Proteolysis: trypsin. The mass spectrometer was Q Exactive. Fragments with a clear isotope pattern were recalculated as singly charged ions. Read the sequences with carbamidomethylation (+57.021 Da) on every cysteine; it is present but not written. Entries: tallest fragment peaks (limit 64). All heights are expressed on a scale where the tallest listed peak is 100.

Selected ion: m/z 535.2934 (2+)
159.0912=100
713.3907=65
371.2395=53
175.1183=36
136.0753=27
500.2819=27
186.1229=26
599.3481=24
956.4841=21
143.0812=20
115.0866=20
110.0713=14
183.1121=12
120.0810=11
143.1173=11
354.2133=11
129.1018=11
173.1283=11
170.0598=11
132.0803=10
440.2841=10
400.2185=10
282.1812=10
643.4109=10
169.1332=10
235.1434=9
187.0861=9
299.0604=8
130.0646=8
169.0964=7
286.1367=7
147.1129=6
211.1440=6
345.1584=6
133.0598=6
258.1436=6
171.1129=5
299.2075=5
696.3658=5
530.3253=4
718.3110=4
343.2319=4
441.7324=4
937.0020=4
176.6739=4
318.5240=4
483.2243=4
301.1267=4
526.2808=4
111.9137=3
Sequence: LGWNVEPVR
Confidence: high, 99%
Calculated mass: 1068.5716 Da; Precursor mass error: +0.6 ppm; Bonds covered: 7 of 8; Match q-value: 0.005; Order taken from the database: P7-V8
Fragment matches: {"y1": 175.1183, "y3": 371.2395, "y4": 500.2819, "y5": 599.3481, "y6": 713.3907, "y8": 956.4841, "b2": 171.1129, "y3-NH3": 354.2133, "y6-NH3": 696.3658, "a2": 143.1173, "precursor-H2O(2+)": 526.2808, "WN internal": 301.1267, "immonium W": 159.0912}